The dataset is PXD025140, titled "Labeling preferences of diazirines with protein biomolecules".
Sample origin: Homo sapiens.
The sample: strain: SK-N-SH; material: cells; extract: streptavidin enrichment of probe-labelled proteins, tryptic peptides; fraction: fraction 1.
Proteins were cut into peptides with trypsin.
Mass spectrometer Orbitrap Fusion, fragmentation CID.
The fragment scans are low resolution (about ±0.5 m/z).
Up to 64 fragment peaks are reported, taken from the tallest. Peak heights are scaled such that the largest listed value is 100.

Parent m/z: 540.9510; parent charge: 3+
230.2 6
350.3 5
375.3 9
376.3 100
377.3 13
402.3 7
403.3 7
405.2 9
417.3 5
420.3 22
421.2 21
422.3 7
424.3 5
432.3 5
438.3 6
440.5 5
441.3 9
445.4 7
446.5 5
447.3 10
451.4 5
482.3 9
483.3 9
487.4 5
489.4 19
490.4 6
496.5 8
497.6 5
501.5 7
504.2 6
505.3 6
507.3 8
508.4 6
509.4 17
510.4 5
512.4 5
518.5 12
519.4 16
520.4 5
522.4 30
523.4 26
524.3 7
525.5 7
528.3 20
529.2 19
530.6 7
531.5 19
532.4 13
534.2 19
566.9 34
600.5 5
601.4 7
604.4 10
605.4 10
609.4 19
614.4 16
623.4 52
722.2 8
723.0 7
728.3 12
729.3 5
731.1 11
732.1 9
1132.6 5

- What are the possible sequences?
  TNHIYVSSDDIK(+229.16)
Confidence: secure, 99%

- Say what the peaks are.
  y1 at 376.3 | y2 at 489.4 | y3 at 604.4 | y6²⁺ at 447.3 | y11³⁺ at 507.3 | b6 at 728.3 | b9²⁺ at 509.4 | b10 at 1132.6 | b10²⁺ at 566.9 | b11²⁺ at 623.4 | b11-H2O²⁺ at 614.4 | y1 13C at 377.3 | y2 13C at 490.4 | b6 13C at 729.3

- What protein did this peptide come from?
  Pre-mRNA-processing-splicing factor 8 (PRPF8, Q6P2Q9), residues 2087 to 2098.